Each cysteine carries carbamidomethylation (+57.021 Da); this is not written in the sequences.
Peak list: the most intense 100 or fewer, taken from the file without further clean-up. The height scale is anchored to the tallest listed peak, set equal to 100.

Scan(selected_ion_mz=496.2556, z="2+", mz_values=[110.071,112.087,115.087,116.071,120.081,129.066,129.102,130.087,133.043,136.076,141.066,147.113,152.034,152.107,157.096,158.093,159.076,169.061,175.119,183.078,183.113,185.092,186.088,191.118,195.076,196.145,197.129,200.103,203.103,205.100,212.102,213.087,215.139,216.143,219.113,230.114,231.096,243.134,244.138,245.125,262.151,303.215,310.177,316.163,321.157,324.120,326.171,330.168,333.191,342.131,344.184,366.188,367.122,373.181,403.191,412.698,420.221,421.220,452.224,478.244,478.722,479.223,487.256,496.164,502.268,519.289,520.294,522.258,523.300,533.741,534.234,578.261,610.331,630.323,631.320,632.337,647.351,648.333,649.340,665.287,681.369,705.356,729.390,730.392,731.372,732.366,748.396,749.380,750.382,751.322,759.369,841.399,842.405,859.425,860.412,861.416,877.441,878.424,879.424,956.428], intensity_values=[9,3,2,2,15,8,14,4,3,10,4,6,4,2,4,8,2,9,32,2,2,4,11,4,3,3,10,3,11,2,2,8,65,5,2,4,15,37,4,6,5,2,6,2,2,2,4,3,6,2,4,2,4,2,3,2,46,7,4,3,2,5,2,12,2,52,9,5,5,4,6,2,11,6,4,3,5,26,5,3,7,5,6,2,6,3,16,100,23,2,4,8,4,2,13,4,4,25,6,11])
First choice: LETQ(deam)VSASR - high, 99%
Formula: C40H70N12O17 | Theoretical neutral mass: 990.4982 Da | Explained intensity: 64% | Cleavages seen: 8 of 8 | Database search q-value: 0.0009 | Protein's organism: Homo sapiens | Order not fixed by the main ion series: none
Labelled peaks:
* 749.380 = y7
* 215.139 = a2
* 519.289 = y5
* 420.221 = y4
* 243.134 = b2
* 175.119 = y1
* 648.333 = y6
* 878.424 = y8
* 750.382 = y7+i
* 231.096 = internal ET
* 860.412 = y8-H2O
* 203.103 = internal ET-CO
* 520.294 = y5+i
* 213.087 = internal ET-H2O
* 158.093 = y1-NH3
* 421.220 = y4+i
* 333.191 = y3
* 245.125 = y2-NH3
* 879.424 = y8+i
* 731.372 = y7-H2O
* 630.323 = y6-H2O
* 262.151 = y2
* 216.143 = a2+i
* 649.340 = y6+i
* 344.184 = b3
* 141.066 = internal SA-H2O
* 326.171 = b3-H2O
* 861.416 = y8-H2O+i
* 244.138 = b2+i
* 112.087 = immonium R-NH3
* 403.191 = y4-NH3
* 330.168 = internal TQ(deam)V
* 487.256 = parent-H2O(2+)
* 159.076 = internal SA
* 502.268 = y5-NH3
* 366.188 = y7-H2O(2+)
* 316.163 = y3-NH3

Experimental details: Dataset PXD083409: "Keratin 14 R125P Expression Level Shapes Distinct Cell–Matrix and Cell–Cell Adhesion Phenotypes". The sample was prepared from Homo sapiens. Cells grown 72 h, crosslinked with DTBP, lysed in RIPA, cell bodies washed off, adhesion complexes scraped, acetone-precipitated, in-gel trypsin digested; nanoLC-MS/MS (UltiMate 3000, Q Exactive HF, 60 min gradient), Mascot/Scaffold spectral counting. Recorded for this sample: material: integrin adhesion complexes from keratinocytes; time: 72 h culture; extract: DTBP-crosslinked integrin adhesion complex isolation, in-gel trypsin digestion. The proteins were cleaved with trypsin. Analysis was carried out on Q Exactive HF.